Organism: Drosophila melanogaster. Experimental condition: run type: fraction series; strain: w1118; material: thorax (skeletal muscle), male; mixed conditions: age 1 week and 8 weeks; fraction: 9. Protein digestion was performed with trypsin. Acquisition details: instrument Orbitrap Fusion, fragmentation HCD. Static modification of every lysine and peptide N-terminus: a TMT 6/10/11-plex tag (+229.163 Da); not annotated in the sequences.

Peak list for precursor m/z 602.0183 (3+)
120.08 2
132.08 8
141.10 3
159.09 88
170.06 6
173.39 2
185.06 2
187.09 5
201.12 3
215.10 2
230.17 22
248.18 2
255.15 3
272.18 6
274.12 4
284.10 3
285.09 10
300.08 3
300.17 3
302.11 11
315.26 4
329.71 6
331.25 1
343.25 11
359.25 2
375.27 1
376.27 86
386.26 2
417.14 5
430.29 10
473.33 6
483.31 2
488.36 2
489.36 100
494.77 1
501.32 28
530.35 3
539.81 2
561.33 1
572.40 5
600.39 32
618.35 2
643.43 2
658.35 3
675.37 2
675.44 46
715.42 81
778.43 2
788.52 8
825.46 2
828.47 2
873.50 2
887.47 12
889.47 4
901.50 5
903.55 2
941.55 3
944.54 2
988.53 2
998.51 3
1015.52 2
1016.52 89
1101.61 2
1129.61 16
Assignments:
| m/z | ion |
|---|---|
| 376.27 | y1 |
| 489.36 | y2 |
| 675.44 | y3 |
| 788.52 | y4 |
| 903.55 | y5 |
| 343.25 | b1 |
| 430.29 | b2 |
| 501.32 | b3 |
| 600.39 | b4 |
| 715.42 | b5 |
| 901.50 | b6 |
| 1016.52 | b7 |
| 1129.61 | b8 |
| 359.25 | y1-NH3 |
| 329.71 | y3-NH3²⁺ |
| 483.31 | b3-H2O |
| 998.51 | b7-H2O |
| 315.26 | a1 |
| 473.33 | a3 |
| 572.40 | a4 |
| 873.50 | a6 |
| 988.53 | a7 |
| 1101.61 | a8 |
| 215.10 | int(VD) |
| 272.18 | int(LW-CO) |
| 274.12 | int(DW-CO) |
| 300.17 | int(LW) |
| 302.11 | int(DW) |
| 417.14 | int(DWD) |
| 159.09 | imm(W) |
| 230.17 | tag ion |
ID: LSAVDWDLWLK
How sure: 0.99
Modified residues: only the fixed ones
Elemental formula: C81[13C]8H136N16[15N]2O21
Monoisotopic mass: 1803.0337 Da
Share of listed intensity explained: 87%
Bonds covered: 10 of 10